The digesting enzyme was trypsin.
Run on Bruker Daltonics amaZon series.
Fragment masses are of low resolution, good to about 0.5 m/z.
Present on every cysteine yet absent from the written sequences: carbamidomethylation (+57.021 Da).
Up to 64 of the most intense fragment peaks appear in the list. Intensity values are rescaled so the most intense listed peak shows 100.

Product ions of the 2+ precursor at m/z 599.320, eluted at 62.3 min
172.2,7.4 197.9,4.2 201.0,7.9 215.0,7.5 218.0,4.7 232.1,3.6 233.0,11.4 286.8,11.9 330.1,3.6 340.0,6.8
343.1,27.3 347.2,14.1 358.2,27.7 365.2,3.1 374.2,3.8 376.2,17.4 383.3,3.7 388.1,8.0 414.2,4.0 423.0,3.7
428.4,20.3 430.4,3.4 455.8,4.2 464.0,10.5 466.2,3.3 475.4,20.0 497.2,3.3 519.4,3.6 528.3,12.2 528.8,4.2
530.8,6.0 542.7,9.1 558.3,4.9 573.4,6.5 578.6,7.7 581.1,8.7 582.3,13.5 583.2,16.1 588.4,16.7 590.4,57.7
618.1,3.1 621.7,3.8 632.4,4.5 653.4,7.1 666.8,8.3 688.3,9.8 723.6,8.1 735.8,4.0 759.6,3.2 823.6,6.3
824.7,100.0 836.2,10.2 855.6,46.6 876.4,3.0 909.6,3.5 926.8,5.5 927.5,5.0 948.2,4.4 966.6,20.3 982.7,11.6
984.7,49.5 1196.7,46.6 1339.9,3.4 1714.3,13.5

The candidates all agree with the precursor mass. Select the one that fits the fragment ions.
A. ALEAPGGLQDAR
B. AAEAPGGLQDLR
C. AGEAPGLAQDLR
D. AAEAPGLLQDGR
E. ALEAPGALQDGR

Best fit: D
Totals of matched b and y ions: 1 for A, 8 for B, 2 for C, 13 for D and 7 for E.

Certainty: almost certain, 99%
Annotation: 232.1 is y2, 347.2 is y3, 475.4 is y4, 588.4 is y5, 855.6 is y8, 428.4 is y8(2+), 926.8 is y9, 464.0 is y9(2+), 528.3 is y10(2+), 343.1 is b4, 497.2 is b6, 723.6 is b8, 966.6 is b10, 909.6 is y9-17, 519.4 is y10-18(2+), 823.6 is a9, 590.4 is p-18(2+)